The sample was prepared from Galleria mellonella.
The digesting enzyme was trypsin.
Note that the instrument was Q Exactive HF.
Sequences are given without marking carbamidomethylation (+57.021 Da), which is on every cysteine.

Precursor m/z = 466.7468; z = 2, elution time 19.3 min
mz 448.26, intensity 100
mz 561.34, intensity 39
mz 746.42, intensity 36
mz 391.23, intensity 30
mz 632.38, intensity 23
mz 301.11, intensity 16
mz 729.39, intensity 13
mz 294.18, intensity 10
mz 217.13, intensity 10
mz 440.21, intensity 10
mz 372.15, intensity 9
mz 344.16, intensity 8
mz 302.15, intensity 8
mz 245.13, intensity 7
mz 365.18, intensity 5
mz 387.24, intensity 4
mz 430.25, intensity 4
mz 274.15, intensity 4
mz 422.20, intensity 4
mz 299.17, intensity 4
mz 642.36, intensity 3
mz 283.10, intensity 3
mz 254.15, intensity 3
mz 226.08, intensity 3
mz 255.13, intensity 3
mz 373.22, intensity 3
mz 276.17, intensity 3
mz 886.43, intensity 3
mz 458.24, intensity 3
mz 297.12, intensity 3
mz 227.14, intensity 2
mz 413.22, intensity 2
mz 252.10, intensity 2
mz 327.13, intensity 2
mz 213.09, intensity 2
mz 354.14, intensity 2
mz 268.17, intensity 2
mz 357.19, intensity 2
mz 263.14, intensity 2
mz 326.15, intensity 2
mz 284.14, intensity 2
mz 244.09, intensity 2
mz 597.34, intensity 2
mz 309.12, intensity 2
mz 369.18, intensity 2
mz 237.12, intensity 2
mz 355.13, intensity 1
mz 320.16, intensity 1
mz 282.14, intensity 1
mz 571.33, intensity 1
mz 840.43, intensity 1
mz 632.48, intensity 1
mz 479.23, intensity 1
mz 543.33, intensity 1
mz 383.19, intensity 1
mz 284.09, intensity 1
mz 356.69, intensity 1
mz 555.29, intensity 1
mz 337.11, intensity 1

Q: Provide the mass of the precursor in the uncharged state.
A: The value is 931.479 Da, the product of (m/z − 1.00728) and 2.

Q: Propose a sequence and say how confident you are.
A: GENAIGPFK, 0.99

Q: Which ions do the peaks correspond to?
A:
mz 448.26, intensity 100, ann y_4+
mz 561.34, intensity 39, ann y_5+
mz 746.42, intensity 36, ann y_7+
mz 391.23, intensity 30, ann y_3+
mz 632.38, intensity 23, ann y_6+
mz 301.11, intensity 16, ann b_3+
mz 729.39, intensity 13, ann y_7-NH3+
mz 294.18, intensity 10, ann y_2+
mz 217.13, intensity 10, ann PF-CO internal
mz 440.21, intensity 10, ann unassigned
mz 372.15, intensity 9, ann b_4+
mz 344.16, intensity 8, ann a_4+
mz 302.15, intensity 8, ann GPF internal
mz 245.13, intensity 7, ann PF internal
mz 365.18, intensity 5, ann unassigned
mz 387.24, intensity 4, ann unassigned
mz 430.25, intensity 4, ann y_4-H2O+
mz 274.15, intensity 4, ann unassigned
mz 422.20, intensity 4, ann unassigned
mz 299.17, intensity 4, ann NAI internal
mz 642.36, intensity 3, ann unassigned
mz 283.10, intensity 3, ann b_3-H2O+
mz 254.15, intensity 3, ann unassigned
mz 226.08, intensity 3, ann EN-H2O internal
mz 255.13, intensity 3, ann unassigned
mz 373.22, intensity 3, ann y_3-H2O+
mz 276.17, intensity 3, ann y_2-H2O+
mz 886.43, intensity 3, ann unassigned
mz 458.24, intensity 3, ann unassigned
mz 297.12, intensity 3, ann unassigned
mz 227.14, intensity 2, ann unassigned
mz 413.22, intensity 2, ann unassigned
mz 252.10, intensity 2, ann unassigned
mz 327.13, intensity 2, ann unassigned
mz 213.09, intensity 2, ann unassigned
mz 354.14, intensity 2, ann b_4-H2O+
mz 268.17, intensity 2, ann IGP internal
mz 357.19, intensity 2, ann unassigned
mz 263.14, intensity 2, ann unassigned
mz 326.15, intensity 2, ann unassigned
mz 284.14, intensity 2, ann unassigned
mz 244.09, intensity 2, ann EN internal
mz 597.34, intensity 2, ann unassigned
mz 309.12, intensity 2, ann unassigned
mz 369.18, intensity 2, ann unassigned
mz 237.12, intensity 2, ann unassigned
mz 355.13, intensity 1, ann b_4-NH3+
mz 320.16, intensity 1, ann unassigned
mz 282.14, intensity 1, ann unassigned
mz 571.33, intensity 1, ann unassigned
mz 840.43, intensity 1, ann unassigned
mz 632.48, intensity 1, ann unassigned
mz 479.23, intensity 1, ann unassigned
mz 543.33, intensity 1, ann unassigned
mz 383.19, intensity 1, ann unassigned
mz 284.09, intensity 1, ann b_3-NH3+
mz 356.69, intensity 1, ann unassigned
mz 555.29, intensity 1, ann unassigned
mz 337.11, intensity 1, ann unassigned